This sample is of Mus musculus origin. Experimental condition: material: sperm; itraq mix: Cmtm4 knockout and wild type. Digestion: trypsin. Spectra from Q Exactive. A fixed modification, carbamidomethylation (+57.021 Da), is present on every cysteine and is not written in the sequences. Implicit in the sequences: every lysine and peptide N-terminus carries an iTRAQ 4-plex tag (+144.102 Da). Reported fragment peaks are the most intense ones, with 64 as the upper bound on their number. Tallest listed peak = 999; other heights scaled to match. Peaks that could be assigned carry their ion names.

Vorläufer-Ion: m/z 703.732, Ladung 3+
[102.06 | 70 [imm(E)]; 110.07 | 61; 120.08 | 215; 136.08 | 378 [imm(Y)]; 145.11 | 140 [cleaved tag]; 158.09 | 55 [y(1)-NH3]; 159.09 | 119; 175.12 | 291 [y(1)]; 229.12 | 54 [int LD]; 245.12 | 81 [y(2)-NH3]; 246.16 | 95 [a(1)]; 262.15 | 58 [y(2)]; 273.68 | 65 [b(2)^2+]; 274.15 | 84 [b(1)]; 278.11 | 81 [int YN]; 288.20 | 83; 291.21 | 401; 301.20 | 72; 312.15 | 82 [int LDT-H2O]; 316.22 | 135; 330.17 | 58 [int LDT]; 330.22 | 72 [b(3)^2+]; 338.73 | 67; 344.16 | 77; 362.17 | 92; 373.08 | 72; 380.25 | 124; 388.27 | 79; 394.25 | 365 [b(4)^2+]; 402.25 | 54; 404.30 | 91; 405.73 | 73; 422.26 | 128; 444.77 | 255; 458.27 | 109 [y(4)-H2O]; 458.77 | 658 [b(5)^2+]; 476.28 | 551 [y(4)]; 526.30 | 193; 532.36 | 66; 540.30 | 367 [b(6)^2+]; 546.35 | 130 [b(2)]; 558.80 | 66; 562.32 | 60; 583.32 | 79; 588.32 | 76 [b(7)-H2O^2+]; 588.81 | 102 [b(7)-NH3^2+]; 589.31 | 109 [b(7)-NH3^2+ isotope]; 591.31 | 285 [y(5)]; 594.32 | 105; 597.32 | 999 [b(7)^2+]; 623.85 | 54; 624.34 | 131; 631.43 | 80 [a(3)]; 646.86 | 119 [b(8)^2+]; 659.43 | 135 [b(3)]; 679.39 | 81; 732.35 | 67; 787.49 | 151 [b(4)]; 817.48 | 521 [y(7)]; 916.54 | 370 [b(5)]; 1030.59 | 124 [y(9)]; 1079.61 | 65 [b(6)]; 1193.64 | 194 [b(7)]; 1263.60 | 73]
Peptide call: EKIQEYNVLLDTLSR (firm)
Calculated monoisotopic mass: 2108.1721 Da
Share of listed intensity explained: 69%
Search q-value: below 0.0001
From protein: Alpha-2-macroglobulin receptor-associated protein (Lrpap1, P55302)
Species: Mus musculus
Measured neutral mass: 2108.174 Da
Order not fixed by the main ion series: T12-L13